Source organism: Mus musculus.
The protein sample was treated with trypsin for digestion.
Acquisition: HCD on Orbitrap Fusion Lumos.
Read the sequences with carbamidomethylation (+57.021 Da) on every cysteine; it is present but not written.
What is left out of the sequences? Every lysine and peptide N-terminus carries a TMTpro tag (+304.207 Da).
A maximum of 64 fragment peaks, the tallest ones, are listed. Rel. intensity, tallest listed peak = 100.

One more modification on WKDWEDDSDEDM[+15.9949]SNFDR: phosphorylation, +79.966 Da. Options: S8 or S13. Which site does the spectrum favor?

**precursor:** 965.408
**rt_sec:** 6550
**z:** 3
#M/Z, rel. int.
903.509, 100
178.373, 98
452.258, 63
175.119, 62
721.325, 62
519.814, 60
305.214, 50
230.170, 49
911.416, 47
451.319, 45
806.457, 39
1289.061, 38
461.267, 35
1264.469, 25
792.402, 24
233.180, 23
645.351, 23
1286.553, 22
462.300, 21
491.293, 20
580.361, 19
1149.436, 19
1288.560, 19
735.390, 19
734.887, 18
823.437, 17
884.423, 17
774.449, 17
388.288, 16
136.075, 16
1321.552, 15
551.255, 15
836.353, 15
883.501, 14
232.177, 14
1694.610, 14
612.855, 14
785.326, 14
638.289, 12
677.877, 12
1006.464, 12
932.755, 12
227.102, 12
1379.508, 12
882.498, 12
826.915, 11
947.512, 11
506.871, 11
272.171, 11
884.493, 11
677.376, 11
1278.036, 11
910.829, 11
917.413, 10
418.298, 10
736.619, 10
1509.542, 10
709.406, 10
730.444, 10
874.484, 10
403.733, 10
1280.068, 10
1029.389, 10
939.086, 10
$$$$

Fits S8, not S13: y5 at 638.289, y6 at 785.326 and y8 at 1029.389. It sits on S8: WKDWEDDS[+79.9663]DEDM[+15.9949]SNFDR.

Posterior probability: 99%
Peak annotations: 175.119 (y1), 551.255 (y4), 638.289 (y5), 785.326 (y6), 1029.389 (y8), 491.293 (b1), 462.300 (b2²⁺), 519.814 (b3²⁺), 612.855 (b4²⁺), 677.376 (b5²⁺), 734.887 (b6²⁺), 792.402 (b7²⁺), 721.325 (y6-CH4SO), 836.353 (y7-CH4SO), 826.915 (b8-H3PO4²⁺), 884.423 (b9-H3PO4²⁺), 1006.464 (b11-H3PO4²⁺), 932.755 (precursor-H3PO4³⁺), 305.214 (tag ion), 677.877 (b5²⁺ iso1), 735.390 (b6²⁺ iso1)